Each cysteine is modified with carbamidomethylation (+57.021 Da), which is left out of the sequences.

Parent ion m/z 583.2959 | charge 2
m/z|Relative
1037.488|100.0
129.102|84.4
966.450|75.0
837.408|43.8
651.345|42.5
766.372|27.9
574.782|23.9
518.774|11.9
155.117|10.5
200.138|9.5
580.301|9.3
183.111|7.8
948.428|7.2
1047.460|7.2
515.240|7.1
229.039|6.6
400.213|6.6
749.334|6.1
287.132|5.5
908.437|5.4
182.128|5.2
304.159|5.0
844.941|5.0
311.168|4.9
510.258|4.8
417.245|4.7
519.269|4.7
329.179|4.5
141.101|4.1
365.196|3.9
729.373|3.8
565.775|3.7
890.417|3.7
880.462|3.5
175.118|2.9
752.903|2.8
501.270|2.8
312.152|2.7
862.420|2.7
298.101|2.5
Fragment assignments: 182.128 [b2-H2O+], 183.111 [b2-NH3+], 200.138 [b2+], 287.132 [y2-NH3+], 304.159 [y2+], 311.168 [b3-H2O+], 312.152 [b3-NH3+], 329.179 [b3+], 400.213 [b4+], 417.245 [y3+], 515.240 [b5+], 574.782 [precursor-NH3++], 580.301 [y4+], 651.345 [y5+], 749.334 [b7+], 766.372 [y6+], 837.408 [y7+], 862.420 [b8+], 948.428 [y8-H2O+], 966.450 [y8+], 1037.488 [y9+]
Best candidate: KAEADAYIRE (99%)
Modified residues: none | Chemical formula: C50H80N14O18 | Calculated monoisotopic mass: 1164.5775 Da | Error: -0.2 ppm | Matched intensity: 70% | Bond coverage: 8 of 9 | Source protein: Microtubule-associated protein 1B (MAP1B, P46821) | Species: Homo sapiens | Measured neutral mass: 1164.577 Da | Order not shown by the fragments: R9-E10

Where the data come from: In terms of species, the sample is from Homo sapiens. Sample details: material: frontal cortex; clinical group: Alzheimer's disease. The proteins had been digested by Lys-N. Which instrument and fragmentation? Orbitrap Eclipse and HCD.